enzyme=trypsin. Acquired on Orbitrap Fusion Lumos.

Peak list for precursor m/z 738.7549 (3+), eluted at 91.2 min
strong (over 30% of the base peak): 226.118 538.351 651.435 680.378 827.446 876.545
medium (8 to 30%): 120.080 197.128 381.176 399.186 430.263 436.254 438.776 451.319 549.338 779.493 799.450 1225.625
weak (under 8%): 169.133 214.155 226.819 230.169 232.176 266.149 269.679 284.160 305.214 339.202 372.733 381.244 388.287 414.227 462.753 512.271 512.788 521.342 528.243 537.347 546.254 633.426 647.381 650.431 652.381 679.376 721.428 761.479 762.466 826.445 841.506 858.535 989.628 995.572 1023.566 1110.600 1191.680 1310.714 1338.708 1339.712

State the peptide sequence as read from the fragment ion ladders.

The precursor ion (m/z 738.7549, charge 3+) has a neutral mass of 2213.243 Da.

Beginning at water plus a proton (19.018), read the y ions from the C-terminus:
y1 451.319: +432.301 = K(+304.21)
y2 538.351: +87.032 = S
y3 651.435: +113.084 = L/I
y4 779.493: +128.058 = Q
y5 876.545: +97.052 = P
y6 989.628: +113.083 = L/I
y8 1191.680: +202.052 = maybe D + S; order not shown
The last y ion falls 1022.57 short of MH+, which corresponds to an open gap

b series from the N-terminal end, starting value H+ (1.007):
b1 436.254: +435.247 = M with the terminal +304.21
b2 549.338: +113.084 = L/I
b3 680.378: +131.040 = M
b4 827.446: +147.068 = F
b6 1023.566: +196.120 = maybe P + V; order not shown
b7 1110.600: +87.034 = S
b8 1225.625: +115.025 = D
b9 1338.708: +113.083 = L/I

From these steps alone: [+304.2071]-MLMF{196.120}SDLPQLSK[+304.2071]. L is written for L/I.

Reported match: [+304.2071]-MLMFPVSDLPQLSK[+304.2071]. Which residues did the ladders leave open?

196.120 = PV (calculated 196.121)
Total: 2213.245 Da calculated, 2213.243 Da from the precursor.

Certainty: confident
Marked peaks: 120.080 immonium F | 169.133 PV-CO internal | 197.128 PV internal | 226.118 PQ internal | 266.149 PVS-H2O internal | 269.679 y2++ | 284.160 PVS internal | 305.214 tag ion | 339.202 LPQ internal | 381.244 y4-H2O++ | 399.186 PVSD internal | 430.263 y5-NH3++ | 436.254 b1+ | 438.776 y5++ | 451.319 y1+ | 512.271 PVSDL internal | 521.342 a2+ | 538.351 y2+ | 549.338 b2+ | 633.426 y3-H2O+ | 651.435 y3+ | 652.381 a3+ | 680.378 b3+ | 761.479 y4-H2O+ | 762.466 y4-NH3+ | 779.493 y4+ | 799.450 a4+ | 827.446 b4+ | 858.535 y5-H2O+ | 876.545 y5+ | 989.628 y6+ | 995.572 a6+ | 1023.566 b6+ | 1110.600 b7+ | 1191.680 y8+ | 1225.625 b8+ | 1310.714 a9+ | 1338.708 b9+ | 1339.712 b9+ isotope